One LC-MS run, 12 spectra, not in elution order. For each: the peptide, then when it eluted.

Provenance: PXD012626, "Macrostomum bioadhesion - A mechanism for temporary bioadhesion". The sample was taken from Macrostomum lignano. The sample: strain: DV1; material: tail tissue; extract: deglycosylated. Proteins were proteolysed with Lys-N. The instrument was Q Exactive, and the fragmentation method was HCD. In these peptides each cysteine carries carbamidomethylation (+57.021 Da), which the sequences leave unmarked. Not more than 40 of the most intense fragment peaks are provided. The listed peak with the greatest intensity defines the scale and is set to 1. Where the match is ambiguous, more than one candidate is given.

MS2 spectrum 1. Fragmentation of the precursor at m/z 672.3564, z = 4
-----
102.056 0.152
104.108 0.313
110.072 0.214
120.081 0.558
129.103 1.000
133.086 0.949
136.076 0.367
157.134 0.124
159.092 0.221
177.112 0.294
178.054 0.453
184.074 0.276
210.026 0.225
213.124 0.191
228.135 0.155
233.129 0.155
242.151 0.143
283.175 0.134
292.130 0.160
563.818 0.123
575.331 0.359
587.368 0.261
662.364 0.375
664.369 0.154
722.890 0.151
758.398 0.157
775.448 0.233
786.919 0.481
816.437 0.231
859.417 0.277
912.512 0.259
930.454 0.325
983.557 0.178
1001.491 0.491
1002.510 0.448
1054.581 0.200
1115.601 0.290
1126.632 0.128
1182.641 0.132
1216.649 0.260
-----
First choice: KSINTDEAAALGAVYQAAHLSPGFRV 0.99
Peak annotations:
y5 575.33
y6 662.36
y7 775.45
y8 912.51
y10 1054.58
y11 1182.64
y13++ 722.89
y15++ 786.92
b8 859.42
b9 930.45
b10 1001.49
int IN 228.14
int ALG 242.15
int YQ 292.13
E immonium 102.06
H immonium 110.07
F immonium 120.08
Y immonium 136.08
Recorded at 52.7 min

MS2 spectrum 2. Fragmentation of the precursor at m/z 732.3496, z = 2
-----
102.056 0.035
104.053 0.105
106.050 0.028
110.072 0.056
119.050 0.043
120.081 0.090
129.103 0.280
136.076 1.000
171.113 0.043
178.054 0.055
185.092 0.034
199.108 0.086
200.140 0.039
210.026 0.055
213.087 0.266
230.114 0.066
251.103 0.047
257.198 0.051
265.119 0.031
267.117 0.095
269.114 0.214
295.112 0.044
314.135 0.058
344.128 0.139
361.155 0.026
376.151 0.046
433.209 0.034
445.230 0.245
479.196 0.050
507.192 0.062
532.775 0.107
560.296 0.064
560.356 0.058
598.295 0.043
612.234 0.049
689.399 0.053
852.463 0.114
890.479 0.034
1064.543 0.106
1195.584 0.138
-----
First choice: KKFGVEYPDMYS 0.99
Peak annotations:
y1 106.05
y2 269.11
y5 612.23
b2 257.20
b5 560.36
b6 689.40
b7 852.46
b9 1064.54
b9++ 532.78
b10 1195.58
b10++ 598.30
y2-H2O 251.10
int PD-CO 185.09
int PD 213.09
int MY-CO 267.12
int MY 295.11
int PDM 344.13
int YPD 376.15
int FGVE 433.21
int YPDM 507.19
E immonium 102.06
M immonium 104.05
F immonium 120.08
Y immonium 136.08
Recorded at 34.0 min

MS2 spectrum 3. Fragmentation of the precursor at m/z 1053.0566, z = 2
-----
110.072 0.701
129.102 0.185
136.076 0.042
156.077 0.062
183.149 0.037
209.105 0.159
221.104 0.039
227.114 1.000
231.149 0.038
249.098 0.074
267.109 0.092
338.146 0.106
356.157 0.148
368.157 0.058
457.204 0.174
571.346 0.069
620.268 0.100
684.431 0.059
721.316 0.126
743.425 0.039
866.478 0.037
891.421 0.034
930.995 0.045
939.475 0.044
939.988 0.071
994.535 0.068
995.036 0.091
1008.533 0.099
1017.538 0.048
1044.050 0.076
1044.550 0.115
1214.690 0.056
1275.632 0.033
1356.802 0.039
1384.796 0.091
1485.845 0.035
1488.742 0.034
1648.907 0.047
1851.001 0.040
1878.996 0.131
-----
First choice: KVFLENVIRDAVTYTEHA 0.99
Peak annotations:
y2 227.11
y3 356.16
y4 457.20
y5 620.27
y6 721.32
y8 891.42
y11 1275.63
y13 1488.74
y16++ 939.48
b10 1214.69
b12 1384.80
b13 1485.85
b13++ 743.43
b14 1648.91
b16 1879.00
b17++ 1008.53
y2-H2O 209.11
y3-H2O 338.15
b15-H2O++ 866.48
b16-H2O++ 931.00
a12 1356.80
a16 1851.00
precursor-H2O++ 1044.05
precursor-NH3++ 1044.55
int EH-H2O 249.10
int EH 267.11
int TEH 368.16
H immonium 110.07
Y immonium 136.08
Recorded at 54.1 min

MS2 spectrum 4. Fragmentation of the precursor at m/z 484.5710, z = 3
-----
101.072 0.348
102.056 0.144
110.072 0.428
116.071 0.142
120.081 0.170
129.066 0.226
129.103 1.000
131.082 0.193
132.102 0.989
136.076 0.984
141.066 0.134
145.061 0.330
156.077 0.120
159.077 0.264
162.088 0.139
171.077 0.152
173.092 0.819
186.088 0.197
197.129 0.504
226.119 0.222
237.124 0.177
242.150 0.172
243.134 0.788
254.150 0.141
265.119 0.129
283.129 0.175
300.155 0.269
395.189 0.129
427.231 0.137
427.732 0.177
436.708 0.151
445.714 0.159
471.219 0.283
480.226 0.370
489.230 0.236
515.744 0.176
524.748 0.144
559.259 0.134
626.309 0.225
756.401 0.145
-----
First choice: KCHTVYTSASGQL 0.99
Peak annotations:
y1 132.10
b5 626.31
b6++ 395.19
b7++ 445.71
b8++ 489.23
b9++ 524.75
y2-H2O 242.15
y2-NH3 243.13
y3-NH3 300.16
b7-H2O++ 436.71
b8-H2O++ 480.23
b9-H2O++ 515.74
b10-H2O++ 559.26
int SA-CO 131.08
int SA-H2O 141.07
int SG 145.06
int SA 159.08
int GQ 186.09
int YT-CO 237.12
int YT 265.12
Q immonium 101.07
H immonium 110.07
Y immonium 136.08
Recorded at 23.7 min

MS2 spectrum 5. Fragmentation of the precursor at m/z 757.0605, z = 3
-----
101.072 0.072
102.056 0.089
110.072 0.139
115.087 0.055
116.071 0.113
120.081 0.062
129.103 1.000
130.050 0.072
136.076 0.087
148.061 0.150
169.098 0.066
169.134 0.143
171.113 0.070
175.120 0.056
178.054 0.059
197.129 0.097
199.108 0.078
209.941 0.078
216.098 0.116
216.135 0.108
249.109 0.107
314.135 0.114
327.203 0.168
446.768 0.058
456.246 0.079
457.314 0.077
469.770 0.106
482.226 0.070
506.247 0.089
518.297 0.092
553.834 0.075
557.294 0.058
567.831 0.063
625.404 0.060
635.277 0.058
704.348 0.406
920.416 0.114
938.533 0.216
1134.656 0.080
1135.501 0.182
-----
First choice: KISKPAPTDPVSQSEPTKETE 0.99
Peak annotations:
y1 148.06
y2 249.11
y4 506.25
y6 704.35
y8 920.42
b4 457.31
b6 625.40
b9 938.53
b9++ 469.77
b10++ 518.30
b11 1134.66
b11++ 567.83
y1-H2O 130.05
int PTD 314.14
int PTK 327.20
int EPTK 456.25
int PAPTD 482.23
int PTKET 557.29
Q immonium 101.07
E immonium 102.06
Recorded at 21.7 min

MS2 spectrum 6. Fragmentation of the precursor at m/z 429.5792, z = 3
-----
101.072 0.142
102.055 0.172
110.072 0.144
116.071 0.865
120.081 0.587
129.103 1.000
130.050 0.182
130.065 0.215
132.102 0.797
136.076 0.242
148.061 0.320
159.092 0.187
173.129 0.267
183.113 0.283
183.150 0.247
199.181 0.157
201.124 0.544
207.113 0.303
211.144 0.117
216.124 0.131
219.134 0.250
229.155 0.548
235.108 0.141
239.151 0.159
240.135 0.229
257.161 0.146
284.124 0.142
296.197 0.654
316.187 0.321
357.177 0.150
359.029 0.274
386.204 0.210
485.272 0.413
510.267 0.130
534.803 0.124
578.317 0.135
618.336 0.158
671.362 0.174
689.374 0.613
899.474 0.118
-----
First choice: KQEVLARWGSL 0.99
Peak annotations:
y1 132.10
y2 219.13
y5 618.34
y6 689.37
b2 257.16
b3 386.20
b4 485.27
b9++ 534.80
b10++ 578.32
y2-H2O 201.12
y6-H2O 671.36
b2-H2O 239.15
b2-NH3 240.14
b2-H2O++ 120.08
int QEV 357.18
Q immonium 101.07
E immonium 102.06
W immonium 159.09
Recorded at 38.0 min

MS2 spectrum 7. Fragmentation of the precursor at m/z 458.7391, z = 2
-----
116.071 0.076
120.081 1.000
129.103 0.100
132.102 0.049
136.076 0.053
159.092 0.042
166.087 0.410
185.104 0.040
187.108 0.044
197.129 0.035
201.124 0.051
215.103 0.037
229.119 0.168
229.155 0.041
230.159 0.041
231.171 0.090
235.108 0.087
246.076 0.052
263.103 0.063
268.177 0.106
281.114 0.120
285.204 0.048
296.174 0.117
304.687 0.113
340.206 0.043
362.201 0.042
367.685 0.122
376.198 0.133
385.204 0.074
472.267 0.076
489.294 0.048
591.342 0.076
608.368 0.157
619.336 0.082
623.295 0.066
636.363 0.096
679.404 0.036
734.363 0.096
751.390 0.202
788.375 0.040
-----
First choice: KRFGFDF 0.99
Peak annotations:
y1 166.09
y2 281.11
y6 788.38
b2 285.20
b4 489.29
b5 636.36
b6 751.39
b6++ 376.20
y2-H2O 263.10
b2-NH3 268.18
b4-NH3 472.27
b5-NH3 619.34
b6-NH3 734.36
b6-NH3++ 367.69
a5 608.37
F immonium 120.08
Recorded at 38.5 min

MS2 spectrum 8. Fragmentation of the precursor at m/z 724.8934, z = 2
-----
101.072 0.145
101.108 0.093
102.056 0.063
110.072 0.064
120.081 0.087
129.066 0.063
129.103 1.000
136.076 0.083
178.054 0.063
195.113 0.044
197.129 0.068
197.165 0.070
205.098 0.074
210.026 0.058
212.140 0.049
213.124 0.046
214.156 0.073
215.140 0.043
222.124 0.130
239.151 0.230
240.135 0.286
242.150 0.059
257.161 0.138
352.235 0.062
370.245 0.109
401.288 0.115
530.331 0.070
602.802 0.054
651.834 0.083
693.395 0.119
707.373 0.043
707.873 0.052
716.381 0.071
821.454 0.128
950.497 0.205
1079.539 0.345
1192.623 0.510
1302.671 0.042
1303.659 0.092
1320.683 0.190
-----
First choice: KQIEEQYERLL 0.99
Peak annotations:
y3 401.29
y4 530.33
y5 693.40
y6 821.45
y7 950.50
y8 1079.54
y9 1192.62
y10 1320.68
b2 257.16
b3 370.25
b9++ 602.80
y10-H2O 1302.67
y10-NH3 1303.66
y10-H2O++ 651.83
b2-H2O 239.15
b2-NH3 240.14
b3-H2O 352.24
a1 101.11
precursor-NH3++ 716.38
int QI-CO 214.16
int QI 242.15
Q immonium 101.07
E immonium 102.06
Y immonium 136.08
Recorded at 36.2 min

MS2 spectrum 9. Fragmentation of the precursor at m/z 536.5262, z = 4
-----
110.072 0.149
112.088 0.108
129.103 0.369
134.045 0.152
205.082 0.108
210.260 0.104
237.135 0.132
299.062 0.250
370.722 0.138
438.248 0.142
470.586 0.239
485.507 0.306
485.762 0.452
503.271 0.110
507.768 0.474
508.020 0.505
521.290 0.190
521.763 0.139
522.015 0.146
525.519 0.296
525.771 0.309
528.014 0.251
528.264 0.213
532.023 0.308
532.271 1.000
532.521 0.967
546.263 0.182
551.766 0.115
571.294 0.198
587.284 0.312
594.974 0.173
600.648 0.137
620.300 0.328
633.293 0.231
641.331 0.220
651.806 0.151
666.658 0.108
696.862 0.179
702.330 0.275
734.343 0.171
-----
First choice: KRAMPRTEAPRDTSNARAD 0.99
Peak annotations:
y1 134.05
y2 205.08
y5 546.26
y6 633.29
y7 734.34
y10++ 551.77
y11++ 587.28
y12++ 651.81
y13++ 702.33
y17+++ 620.30
b6++ 370.72
b8++ 485.76
b9++ 521.29
b12+++ 470.59
b15+++ 571.29
b16+++ 594.97
b12-NH3++ 696.86
precursor-H2O++++ 532.02
precursor-NH3++++ 532.27
R-NH3 immonium 112.09
precursor-NH3++++ M+1 532.52
Recorded at 14.2 min

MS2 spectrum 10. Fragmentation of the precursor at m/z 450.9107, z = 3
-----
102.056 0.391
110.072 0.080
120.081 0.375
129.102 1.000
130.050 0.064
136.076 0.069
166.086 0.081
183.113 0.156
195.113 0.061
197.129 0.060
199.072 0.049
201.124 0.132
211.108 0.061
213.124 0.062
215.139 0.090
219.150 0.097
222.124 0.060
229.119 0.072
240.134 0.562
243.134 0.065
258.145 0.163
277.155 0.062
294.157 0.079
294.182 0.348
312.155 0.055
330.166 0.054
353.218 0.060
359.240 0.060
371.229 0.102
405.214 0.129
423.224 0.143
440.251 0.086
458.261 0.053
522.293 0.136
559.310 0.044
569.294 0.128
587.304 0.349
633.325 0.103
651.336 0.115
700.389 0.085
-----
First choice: KELSEIEVEKF 0.99
Peak annotations:
y1 166.09
y2 294.18
y3 423.22
y4 522.29
y5 651.34
b2 258.15
b3 371.23
b4 458.26
b5 587.30
b5++ 294.16
b6 700.39
y2-NH3 277.16
y3-H2O 405.21
y5-H2O 633.33
b2-H2O 240.13
b3-H2O 353.22
b4-H2O 440.25
b5-H2O 569.29
a5 559.31
int LS-H2O 183.11
int LS 201.12
int EV-H2O 211.11
int EL-CO 215.14
int EV 229.12
int EL 243.13
int ELS-H2O 312.16
int ELS 330.17
E immonium 102.06
F immonium 120.08
Recorded at 35.6 min

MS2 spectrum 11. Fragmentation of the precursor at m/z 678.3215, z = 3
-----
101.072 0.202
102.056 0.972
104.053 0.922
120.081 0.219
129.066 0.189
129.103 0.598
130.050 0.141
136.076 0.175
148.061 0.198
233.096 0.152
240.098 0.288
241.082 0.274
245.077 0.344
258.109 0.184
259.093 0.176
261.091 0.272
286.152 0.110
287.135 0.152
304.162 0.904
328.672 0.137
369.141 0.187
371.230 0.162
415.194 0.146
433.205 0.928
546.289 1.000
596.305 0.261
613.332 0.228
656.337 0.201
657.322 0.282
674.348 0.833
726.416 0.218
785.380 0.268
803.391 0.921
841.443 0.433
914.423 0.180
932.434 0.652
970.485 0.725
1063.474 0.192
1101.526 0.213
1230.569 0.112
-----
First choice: KLEQNLDEMEEQLERE 0.99
Peak annotations:
y1 148.06
y2 304.16
y3 433.21
y4 546.29
y5 674.35
y6 803.39
y7 932.43
y8 1063.47
b3 371.23
b5 613.33
b6 726.42
b7 841.44
b8 970.49
b9 1101.53
b10 1230.57
y1-H2O 130.05
y2-H2O 286.15
y2-NH3 287.14
y3-H2O 415.19
y5-H2O 656.34
y5-NH3 657.32
y5-H2O++ 328.67
y6-H2O 785.38
y7-H2O 914.42
b5-NH3 596.31
int EM-CO 233.10
int EQ-H2O 240.10
int EE-H2O 241.08
int DE 245.08
int EQ 258.11
int EE 259.09
int EM 261.09
Q immonium 101.07
E immonium 102.06
M immonium 104.05
Recorded at 43.4 min

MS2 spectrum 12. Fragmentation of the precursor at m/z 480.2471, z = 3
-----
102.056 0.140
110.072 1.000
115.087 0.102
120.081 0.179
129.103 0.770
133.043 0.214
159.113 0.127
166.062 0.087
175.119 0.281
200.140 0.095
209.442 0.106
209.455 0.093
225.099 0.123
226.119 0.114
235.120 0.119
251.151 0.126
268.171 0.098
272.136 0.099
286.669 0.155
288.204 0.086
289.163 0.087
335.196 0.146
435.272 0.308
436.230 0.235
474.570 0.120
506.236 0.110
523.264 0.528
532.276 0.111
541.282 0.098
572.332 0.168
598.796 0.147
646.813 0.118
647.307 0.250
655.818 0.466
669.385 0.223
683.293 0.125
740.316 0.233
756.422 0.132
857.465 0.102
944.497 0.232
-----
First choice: KARLTEGCSFRN 0.99
Peak annotations:
y2 289.16
y3 436.23
y4 523.26
y5 683.29
y6 740.32
y11++ 655.82
b2 200.14
y2-NH3 272.14
y4-NH3 506.24
y11-H2O++ 646.81
y11-NH3++ 647.31
precursor-NH3+++ 474.57
E immonium 102.06
F immonium 120.08
C(cam) immonium 133.04
Recorded at 18.4 min